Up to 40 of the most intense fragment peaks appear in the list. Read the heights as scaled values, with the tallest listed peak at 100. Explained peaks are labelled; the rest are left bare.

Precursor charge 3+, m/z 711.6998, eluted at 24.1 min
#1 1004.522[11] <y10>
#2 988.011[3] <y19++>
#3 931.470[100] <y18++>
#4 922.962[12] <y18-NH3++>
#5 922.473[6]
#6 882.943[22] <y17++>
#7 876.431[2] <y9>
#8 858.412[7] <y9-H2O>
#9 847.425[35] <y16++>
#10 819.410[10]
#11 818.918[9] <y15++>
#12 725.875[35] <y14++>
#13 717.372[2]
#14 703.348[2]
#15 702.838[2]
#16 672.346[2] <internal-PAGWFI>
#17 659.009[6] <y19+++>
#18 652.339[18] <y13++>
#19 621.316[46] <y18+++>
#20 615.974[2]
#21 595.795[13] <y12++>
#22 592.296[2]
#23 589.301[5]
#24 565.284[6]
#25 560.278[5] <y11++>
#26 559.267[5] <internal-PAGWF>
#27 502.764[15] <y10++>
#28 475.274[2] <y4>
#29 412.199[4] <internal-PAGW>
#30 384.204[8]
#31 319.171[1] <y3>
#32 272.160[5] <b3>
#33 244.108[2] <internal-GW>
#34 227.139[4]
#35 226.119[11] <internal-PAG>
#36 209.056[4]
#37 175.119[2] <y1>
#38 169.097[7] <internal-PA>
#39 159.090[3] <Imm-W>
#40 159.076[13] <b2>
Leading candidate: SALPAGWFIADKSGAGERGSR
How sure: 99%
Modified residues: none
Molecular formula: C93H145N29O29
Calculated monoisotopic mass: 2132.0763 Da
Explained intensity: 88%
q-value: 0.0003
Neutral mass: 2132.078 Da
Residues the ladder does not order: S1-A2, S13-E17, G19-S20

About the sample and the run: For digestion, trypsin was used. The fragmentation method was HCD, and the measurements were made on Q Exactive.